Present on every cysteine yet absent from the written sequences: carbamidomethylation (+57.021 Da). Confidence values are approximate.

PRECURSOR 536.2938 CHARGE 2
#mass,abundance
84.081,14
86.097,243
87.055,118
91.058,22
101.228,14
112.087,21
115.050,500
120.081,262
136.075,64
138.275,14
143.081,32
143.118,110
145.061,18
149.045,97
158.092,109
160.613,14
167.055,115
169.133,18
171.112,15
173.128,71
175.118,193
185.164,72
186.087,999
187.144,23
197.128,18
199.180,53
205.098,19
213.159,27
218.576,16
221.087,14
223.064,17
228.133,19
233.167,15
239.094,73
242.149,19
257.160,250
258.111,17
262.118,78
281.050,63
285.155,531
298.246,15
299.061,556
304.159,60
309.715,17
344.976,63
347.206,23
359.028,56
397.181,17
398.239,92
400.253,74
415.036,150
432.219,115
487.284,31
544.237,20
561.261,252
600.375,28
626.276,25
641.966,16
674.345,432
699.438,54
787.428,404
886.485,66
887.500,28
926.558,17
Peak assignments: 186.087 [b2], 285.155 [b3], 115.050 [b1], 674.345 [y5], 787.428 [y6], 561.261 [y4], 257.160 [a3], 86.097 [immonium L/I], 175.118 [y1], 87.055 [a1], 432.219 [y3], 143.118 [internal AV-CO], 158.092 [a2], 398.239 [b4], 185.164 [internal VL-CO], 304.159 [y2], 213.159 [internal VL], 112.087 [immonium R-NH3], 544.237 [y4-NH3], 171.112 [internal AV]
Peptide call: (carb)-AAVLLEQER, 0.99
Modifications: carbamylation on the N-terminus; Precursor error: +1.0 ppm; Source protein: Splicing factor 3B subunit 2 (SF3B2, Q13435); Position in protein: 184-192; Species: Homo sapiens; Stretches of unproven order: none

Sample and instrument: Organism of origin: Homo sapiens. Recorded for this sample: material: cultured cells; fraction: HILIC fraction 7. Digestion of the proteins employed trypsin. Tandem mass spectra were obtained by HCD.